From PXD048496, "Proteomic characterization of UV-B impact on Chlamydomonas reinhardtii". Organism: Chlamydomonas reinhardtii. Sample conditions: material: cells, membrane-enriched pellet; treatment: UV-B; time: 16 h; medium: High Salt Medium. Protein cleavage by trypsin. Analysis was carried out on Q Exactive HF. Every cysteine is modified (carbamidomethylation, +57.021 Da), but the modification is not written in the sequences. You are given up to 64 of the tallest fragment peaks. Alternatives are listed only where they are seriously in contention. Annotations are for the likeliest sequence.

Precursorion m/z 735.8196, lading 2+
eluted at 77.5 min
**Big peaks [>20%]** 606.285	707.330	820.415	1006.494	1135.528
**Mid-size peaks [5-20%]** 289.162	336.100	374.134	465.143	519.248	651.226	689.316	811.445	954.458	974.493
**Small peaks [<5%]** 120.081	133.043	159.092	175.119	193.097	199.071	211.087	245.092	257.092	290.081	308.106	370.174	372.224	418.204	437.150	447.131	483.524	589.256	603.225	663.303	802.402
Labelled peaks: [(175.119, "y(1)"), (289.162, "y(2)"), (418.204, "y(3)"), (519.248, "y(4)"), (606.285, "y(5)"), (707.330, "y(6)"), (820.415, "y(7)"), (1006.494, "y(8)"), (1135.528, "y(9)"), (336.100, "b(2)"), (465.143, "b(3)"), (651.226, "b(4)"), (589.256, "y(5)-NH3"), (689.316, "y(6)-H2O"), (802.402, "y(7)-H2O"), (447.131, "b(3)-H2O"), (308.106, "a(2)"), (437.150, "a(3)"), (290.081, "CE internal"), (120.081, "imm. F"), (133.043, "imm. C(cam)"), (159.092, "imm. W")]
Call: [Formyl]-FCEWITSTENR (prob. 90%)
Modified residues: formylation on the N-terminus; Formula: C63H91N17O22S; Calculated mass: 1469.6245 Da; Error: +0.1 ppm; Cleavages seen: 9 of 10; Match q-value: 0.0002; From protein: Photosystem II protein D1 (psbA, P07753); Protein positions: 17-27; Measured neutral mass: 1469.625 Da; Stretches of unproven order: F1-C2